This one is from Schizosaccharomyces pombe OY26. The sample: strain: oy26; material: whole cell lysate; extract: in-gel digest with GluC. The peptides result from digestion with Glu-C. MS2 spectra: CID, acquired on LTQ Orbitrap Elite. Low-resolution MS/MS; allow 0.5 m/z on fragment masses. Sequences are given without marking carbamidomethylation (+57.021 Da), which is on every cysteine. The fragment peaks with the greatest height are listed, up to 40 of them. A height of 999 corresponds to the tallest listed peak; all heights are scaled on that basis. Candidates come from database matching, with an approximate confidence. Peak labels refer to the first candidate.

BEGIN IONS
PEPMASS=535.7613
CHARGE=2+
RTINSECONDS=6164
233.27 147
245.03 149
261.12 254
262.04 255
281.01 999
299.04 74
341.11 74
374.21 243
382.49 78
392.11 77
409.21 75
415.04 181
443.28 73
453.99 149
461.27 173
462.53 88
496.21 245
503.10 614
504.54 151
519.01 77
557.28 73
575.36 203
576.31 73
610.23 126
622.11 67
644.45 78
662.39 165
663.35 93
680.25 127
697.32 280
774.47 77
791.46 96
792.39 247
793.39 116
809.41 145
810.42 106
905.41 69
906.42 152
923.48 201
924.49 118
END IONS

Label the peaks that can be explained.
262.04 = y2; 409.21 = y3; 496.21 = y4; 610.23 = y5; 697.32 = y6; 810.42 = y7; 261.12 = b2; 374.21 = b3; 461.27 = b4; 575.36 = b5; 662.39 = b6; 809.41 = b7; 245.03 = y2-NH3; 392.11 = y3-NH3; 680.25 = y6-NH3; 443.28 = b4-H2O; 557.28 = b5-H2O; 644.45 = b6-H2O; 791.46 = b7-H2O; 233.27 = a2; 792.39 = b7-NH3 or y7-H2O; 906.42 = b8-NH3 or y8-NH3; 923.48 = y8 or b8; 576.31 = b5 isotope; 663.35 = b6 isotope

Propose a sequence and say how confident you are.
FLLSNSFNE
Confidence: 0.98
Alternatives: none in contention

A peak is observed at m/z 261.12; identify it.
The peak at m/z 261.12 is b2: the first 2 residues (FL), charge 1+.

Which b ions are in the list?
b2, b3, b4, b5, b6 and b7.

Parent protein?
Aspartate--tRNA ligase, cytoplasmic (dps1, O74407), residues 267 to 275.